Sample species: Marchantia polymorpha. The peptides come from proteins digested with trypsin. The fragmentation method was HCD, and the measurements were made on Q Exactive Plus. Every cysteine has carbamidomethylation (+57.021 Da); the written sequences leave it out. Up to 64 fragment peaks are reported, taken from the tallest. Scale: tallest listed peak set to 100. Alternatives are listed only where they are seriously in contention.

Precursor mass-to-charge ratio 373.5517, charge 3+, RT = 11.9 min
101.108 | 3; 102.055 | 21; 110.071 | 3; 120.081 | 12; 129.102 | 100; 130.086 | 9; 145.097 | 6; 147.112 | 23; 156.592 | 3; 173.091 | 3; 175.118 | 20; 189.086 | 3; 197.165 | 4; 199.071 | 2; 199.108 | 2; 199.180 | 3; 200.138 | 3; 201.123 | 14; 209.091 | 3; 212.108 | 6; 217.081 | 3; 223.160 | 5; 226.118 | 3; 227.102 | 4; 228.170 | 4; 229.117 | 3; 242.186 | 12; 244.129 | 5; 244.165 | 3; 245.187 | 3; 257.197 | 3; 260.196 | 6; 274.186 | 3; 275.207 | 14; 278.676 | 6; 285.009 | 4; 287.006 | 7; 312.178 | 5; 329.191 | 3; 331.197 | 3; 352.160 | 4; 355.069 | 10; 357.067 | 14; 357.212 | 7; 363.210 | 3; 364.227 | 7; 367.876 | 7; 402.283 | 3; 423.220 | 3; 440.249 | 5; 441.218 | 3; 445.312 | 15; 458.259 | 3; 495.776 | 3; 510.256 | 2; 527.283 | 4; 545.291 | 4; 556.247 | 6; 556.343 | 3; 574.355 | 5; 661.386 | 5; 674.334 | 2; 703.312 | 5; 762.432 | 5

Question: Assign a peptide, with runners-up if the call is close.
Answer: KDLTSEAVKK, 99%

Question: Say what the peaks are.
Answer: a1 (101.108), imm(E) (102.055), y1-H2O (129.102), y1-NH3 (130.086), y1 (147.112), y4++ (223.160), b2-H2O (226.118), b2-NH3 (227.102), b2 (244.129), y2-H2O (257.197), y2 (275.207), y5-H2O++ (278.676), y6++ (331.197), b3 (357.212), precursor-NH3+++ (367.876), b4-H2O (440.249), y4 (445.312), b4 (458.259), y9++ (495.776), b5-H2O (527.283), b5 (545.291), y5-H2O (556.343), y5 (574.355), y6 (661.386), b6 (674.334), y7 (762.432)

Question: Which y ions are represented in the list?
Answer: y1, y2, y4, y5, y6, y7 and y9.

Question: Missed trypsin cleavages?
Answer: It contains 2, located after K1 and K9.